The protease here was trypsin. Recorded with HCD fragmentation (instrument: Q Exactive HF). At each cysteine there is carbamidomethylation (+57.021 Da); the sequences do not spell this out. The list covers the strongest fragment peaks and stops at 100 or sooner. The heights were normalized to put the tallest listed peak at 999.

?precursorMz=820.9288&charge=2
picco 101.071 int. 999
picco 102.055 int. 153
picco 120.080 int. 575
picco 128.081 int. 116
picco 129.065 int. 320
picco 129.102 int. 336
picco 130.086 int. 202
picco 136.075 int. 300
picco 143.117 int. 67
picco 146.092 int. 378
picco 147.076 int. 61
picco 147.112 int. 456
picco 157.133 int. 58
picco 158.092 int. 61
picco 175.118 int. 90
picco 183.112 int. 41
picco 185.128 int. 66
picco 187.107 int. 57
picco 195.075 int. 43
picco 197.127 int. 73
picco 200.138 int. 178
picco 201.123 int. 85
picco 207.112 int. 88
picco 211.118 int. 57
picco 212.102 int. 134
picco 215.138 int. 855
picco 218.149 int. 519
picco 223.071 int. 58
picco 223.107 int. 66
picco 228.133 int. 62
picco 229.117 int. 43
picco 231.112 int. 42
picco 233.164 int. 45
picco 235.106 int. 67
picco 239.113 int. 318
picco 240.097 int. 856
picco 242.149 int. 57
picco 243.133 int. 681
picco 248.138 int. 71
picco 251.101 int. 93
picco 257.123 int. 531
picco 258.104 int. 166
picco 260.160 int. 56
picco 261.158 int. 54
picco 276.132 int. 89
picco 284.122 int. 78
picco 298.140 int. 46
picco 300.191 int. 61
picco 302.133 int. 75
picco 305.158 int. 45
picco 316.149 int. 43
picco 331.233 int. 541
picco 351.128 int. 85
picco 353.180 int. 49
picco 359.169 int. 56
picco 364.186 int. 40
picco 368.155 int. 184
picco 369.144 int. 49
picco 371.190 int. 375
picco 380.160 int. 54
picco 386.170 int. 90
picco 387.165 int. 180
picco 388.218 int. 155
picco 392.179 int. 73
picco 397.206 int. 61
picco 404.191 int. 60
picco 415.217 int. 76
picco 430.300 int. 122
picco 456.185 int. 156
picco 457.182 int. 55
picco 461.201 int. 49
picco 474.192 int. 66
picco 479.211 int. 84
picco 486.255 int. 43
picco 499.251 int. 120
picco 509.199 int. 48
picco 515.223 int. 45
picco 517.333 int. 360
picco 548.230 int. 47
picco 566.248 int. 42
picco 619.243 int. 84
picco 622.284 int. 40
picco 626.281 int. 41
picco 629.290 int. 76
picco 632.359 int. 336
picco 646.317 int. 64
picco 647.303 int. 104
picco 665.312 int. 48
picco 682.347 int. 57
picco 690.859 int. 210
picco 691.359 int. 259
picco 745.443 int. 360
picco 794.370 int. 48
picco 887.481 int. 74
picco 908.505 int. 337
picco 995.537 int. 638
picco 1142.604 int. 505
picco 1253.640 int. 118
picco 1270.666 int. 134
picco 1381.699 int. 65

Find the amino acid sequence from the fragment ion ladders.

The neutral mass of the precursor (m/z 820.9288, 2+) is 1639.843 Da.

y series, read from the C-terminus, beginning at water plus a proton (19.018):
y1 147.112: +128.094 = K
y2 218.149: +71.037 = A
y3 331.233: +113.084 = L/I
y4 430.300: +99.067 = V
y5 517.333: +87.033 = S
y6 632.359: +115.026 = D
y7 745.443: +113.084 = L/I
y8 908.505: +163.062 = Y
y9 995.537: +87.032 = S
y10 1142.604: +147.067 = F
y11 1270.666: +128.062 = Q
Last y ion to MH+: 370.18 = an unread stretch

Series: b; read from: N-terminus; start: a proton (1.007):
b2 243.133: +242.126 = a mass that would fit E + L/I, or K + N
b3 371.190: +128.057 = Q
b4 499.251: +128.061 = Q
b5 646.317: +147.066 = F

These steps get as far as [gap 242.126]QQFSYLDSVLAK, leaving the gaps open. Any L could be I.

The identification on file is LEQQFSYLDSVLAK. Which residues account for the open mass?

242.126 Da is LE, whose residues add up to 242.127.
The peptide's calculated mass is 1639.846 Da.

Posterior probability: 99%
Peak labels: imm Q (101.071) | imm E (102.055) | imm F (120.080) | y1-H2O (129.102) | y1-NH3 (130.086) | imm Y (136.075) | y1 (147.112) | internal LA-CO (157.133) | internal LA (185.128) | internal SV (187.107) | y2-H2O (200.138) | y2-NH3 (201.123) | internal FS-CO (207.112) | a2 (215.138) | y2 (218.149) | internal SY-CO (223.107) | internal LD (229.117) | internal FS (235.106) | b2 (243.133) | internal QF-CO (248.138) | internal SY (251.101) | internal QQ (257.123) | internal QF (276.132) | internal DSV-H2O (284.122) | internal LDS-H2O (298.140) | internal SVL (300.191) | internal DSV (302.133) | internal LDS (316.149) | y3 (331.233) | b3-H2O (353.180) | internal SYL (364.186) | b3 (371.190) | internal YLD (392.179) | internal QQF (404.191) | internal LDSV (415.217) | y4 (430.300) | internal SYLD (479.211) | b4 (499.251) | y5 (517.333) | b5-NH3 (629.290) | y6 (632.359) | b5 (646.317) | y12-H2O²⁺ (690.859) | y12-H2O²⁺+i (691.359) | y7 (745.443) | y8 (908.505) | y9 (995.537) | y10 (1142.604) | y11-NH3 (1253.640) | y11 (1270.666) | y12-NH3 (1381.699)